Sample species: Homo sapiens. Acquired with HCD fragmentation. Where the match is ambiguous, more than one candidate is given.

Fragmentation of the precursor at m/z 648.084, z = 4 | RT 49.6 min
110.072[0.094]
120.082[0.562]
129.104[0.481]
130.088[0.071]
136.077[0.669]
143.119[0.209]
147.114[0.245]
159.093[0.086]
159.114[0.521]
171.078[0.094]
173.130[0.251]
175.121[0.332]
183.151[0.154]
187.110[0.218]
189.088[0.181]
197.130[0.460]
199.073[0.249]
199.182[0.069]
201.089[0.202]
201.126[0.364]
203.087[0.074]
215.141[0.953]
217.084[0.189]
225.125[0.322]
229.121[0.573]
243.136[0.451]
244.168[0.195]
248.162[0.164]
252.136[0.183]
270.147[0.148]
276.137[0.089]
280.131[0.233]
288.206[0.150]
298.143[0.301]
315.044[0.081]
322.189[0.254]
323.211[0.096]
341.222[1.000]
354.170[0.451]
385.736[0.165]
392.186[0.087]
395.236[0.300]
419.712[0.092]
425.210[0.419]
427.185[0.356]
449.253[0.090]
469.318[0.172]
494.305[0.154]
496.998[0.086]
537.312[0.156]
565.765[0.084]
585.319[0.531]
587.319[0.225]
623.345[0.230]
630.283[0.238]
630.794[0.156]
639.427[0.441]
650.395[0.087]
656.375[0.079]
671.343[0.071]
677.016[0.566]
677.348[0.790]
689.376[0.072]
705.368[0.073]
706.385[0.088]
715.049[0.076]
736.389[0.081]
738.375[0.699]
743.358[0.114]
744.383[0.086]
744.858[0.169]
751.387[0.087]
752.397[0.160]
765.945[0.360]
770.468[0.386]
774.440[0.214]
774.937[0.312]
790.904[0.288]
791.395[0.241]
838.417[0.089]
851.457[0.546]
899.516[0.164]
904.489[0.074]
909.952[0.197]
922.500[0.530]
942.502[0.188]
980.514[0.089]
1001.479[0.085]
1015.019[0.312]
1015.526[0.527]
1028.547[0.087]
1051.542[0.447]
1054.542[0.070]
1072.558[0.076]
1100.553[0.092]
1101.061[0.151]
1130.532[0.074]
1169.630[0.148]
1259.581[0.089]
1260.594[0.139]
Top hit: [Acetyl]-DLTHDTTGLTAKELEALDEVFTK
Certainty: fairly confident, 85%
Alternative assignments: n/a
PTMs: acetylation on the N-terminus
Theoretical neutral mass: 2588.2857 Da
Share of listed intensity explained: 23%
Cleavages seen: 9 of 22
From protein: Neudesin (NENF, Q9UMX5)
Taxon: Homo sapiens
Observed mass: 2588.307 Da
Order taken from the database: D1-L14
What each peak is:
y1	147.114
y2	248.162
y3	395.236
y4	494.305
y5	623.345
y6	738.375
y7	851.457
y8	922.500
y9	1051.542
y1-H2O	129.104
y1-NH3	130.088
y8-H2O	904.489
y20-NH3++	1101.061
b3-H2O	354.170
a2	243.136
imm H	110.072
imm F	120.082